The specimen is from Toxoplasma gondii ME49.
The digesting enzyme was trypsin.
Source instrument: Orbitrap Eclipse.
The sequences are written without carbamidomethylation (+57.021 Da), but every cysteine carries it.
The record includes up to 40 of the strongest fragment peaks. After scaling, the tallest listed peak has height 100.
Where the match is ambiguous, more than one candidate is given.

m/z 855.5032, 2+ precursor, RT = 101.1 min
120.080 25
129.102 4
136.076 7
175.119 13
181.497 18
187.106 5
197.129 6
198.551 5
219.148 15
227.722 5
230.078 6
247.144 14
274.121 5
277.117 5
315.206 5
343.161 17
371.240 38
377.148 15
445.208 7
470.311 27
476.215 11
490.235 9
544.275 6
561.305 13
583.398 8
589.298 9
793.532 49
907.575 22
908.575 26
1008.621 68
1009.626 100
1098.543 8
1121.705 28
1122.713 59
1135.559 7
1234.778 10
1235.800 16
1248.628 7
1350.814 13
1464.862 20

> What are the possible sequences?
VFNDLITNPLIVPVR
Chance of being right: 99%

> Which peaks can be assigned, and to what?
175.119 (y1 +R), 371.240 (y3 +PV), 470.311 (y4 +V), 583.398 (y5 +I), 793.532 (y7 +PL), 907.575 (y8 +N), 1008.621 (y9 +T), 1121.705 (y10 +I), 247.144 (b2 +VF), 476.215 (b4 +ND), 589.298 (b5 +L), 219.148 (a2), 561.305 (a5), 197.129 (internal-VP), 230.078 (internal-ND), 343.161 (internal-NDL), 377.148 (internal-FND), 120.080 (immonium F)

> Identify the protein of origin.
Ribosome biogenesis protein BOP1 homolog (TGME49_301390, A0A125YLE8), residues 999 to 1013.

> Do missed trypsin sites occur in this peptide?
Count: 0.